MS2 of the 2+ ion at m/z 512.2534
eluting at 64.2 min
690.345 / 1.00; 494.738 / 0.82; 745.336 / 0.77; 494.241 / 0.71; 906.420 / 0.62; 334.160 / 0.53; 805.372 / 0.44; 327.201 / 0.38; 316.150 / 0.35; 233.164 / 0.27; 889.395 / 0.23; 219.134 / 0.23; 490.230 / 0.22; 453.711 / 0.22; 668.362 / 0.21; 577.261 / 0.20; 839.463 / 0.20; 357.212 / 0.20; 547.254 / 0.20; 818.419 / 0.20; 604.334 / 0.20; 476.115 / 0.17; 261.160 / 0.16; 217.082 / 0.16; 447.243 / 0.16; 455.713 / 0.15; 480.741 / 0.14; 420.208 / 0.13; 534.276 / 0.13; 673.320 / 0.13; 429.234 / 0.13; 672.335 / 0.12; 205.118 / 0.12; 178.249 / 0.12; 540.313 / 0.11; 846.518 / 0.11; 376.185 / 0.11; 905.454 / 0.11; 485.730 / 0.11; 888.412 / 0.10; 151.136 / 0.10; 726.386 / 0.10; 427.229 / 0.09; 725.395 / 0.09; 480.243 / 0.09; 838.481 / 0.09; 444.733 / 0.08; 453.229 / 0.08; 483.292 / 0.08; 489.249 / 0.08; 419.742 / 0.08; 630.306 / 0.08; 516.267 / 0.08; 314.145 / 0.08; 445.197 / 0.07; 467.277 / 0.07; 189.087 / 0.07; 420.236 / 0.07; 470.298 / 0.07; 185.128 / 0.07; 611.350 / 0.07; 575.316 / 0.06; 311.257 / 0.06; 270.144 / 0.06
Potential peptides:
1. FLDNSLDTV (confidence 99%)
PTMs: none
Chemical formula: C45H70N10O17
Monoisotopic mass: 1022.4920 Da
Explained intensity: 50%
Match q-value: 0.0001
Protein: Spartin (SPART, Q8N0X7)
Protein positions: 253-261
Organism: Homo sapiens
Measured neutral mass: 1022.492 Da
Ion assignments:
mz,ion
219.134,y2
334.160,y3
447.243,y4
534.276,y5
261.160,b2
376.185,b3
490.230,b4
577.261,b5
690.345,b6
805.372,b7
906.420,b8
316.150,y3-H2O
429.234,y4-H2O
516.267,y5-H2O
630.306,y6-H2O
745.336,y7-H2O
672.335,b6-H2O
673.320,b6-NH3
888.412,b8-H2O
889.395,b8-NH3
233.164,a2
189.087,DT-CO internal
217.082,DT internal

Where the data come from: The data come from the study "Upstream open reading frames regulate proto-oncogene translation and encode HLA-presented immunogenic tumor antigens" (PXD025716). The sample comes from Homo sapiens. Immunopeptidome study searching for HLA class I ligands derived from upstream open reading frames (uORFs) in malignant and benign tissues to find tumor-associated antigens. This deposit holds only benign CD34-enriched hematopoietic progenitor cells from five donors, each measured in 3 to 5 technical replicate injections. Sample conditions: material: CD34-enriched hematopoietic progenitor cells from mobilized blood; clinical group: benign (no hematological malignancy); extract: HLA class I peptides (W6/32 immunoaffinity); method: nano-LC-MS/MS, Orbitrap Fusion Lumos, CID, positive. Peptides analyzed as is, no protease digest. The experiment used CID for fragmentation.